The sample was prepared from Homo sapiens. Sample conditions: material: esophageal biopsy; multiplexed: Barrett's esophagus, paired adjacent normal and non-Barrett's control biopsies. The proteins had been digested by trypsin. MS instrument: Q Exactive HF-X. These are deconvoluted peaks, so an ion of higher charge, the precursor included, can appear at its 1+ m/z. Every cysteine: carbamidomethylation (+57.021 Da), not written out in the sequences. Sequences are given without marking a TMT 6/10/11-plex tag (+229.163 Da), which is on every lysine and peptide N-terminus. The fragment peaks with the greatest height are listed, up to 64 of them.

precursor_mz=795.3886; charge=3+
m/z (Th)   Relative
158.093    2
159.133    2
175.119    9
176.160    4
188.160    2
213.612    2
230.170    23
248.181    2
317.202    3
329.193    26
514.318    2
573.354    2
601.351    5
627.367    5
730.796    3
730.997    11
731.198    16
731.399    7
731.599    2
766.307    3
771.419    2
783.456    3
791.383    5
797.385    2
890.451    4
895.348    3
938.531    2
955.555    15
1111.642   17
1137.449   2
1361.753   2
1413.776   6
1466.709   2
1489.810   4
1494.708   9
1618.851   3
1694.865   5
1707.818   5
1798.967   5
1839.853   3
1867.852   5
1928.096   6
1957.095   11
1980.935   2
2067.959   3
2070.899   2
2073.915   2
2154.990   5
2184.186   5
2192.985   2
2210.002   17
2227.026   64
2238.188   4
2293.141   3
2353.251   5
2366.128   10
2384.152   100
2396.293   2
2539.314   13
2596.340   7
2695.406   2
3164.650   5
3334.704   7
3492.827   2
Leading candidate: SCCEEQNKVNCLQTR [secure]
PTMs: only the fixed ones
Formula: C89[13C]8H164N28[15N]2O33S3
Error: -0.4 ppm
Explained intensity: 38%
From protein: Afamin (AFM, P43652)
Protein's organism: Homo sapiens
Order not fixed by the main ion series: C2-E4, Q13-T14
Peak labels: y(1) = 175.12; y(6) = 791.38; y(7) = 890.45; y(9) = 1361.75; y(10) = 1489.81; y(11) = 1618.85; y(14) = 2067.96; b(1) = 317.20; b(4) = 766.31; b(5) = 895.35; b(7) = 1137.45; b(8) = 1494.71; b(9)^2 = 797.39; b(10) = 1707.82; b(11) = 1867.85; b(12) = 1980.94; y(1)-NH3 = 158.09; a(8) = 1466.71; a(11) = 1839.85; p = 2384.15; tag ion = 230.17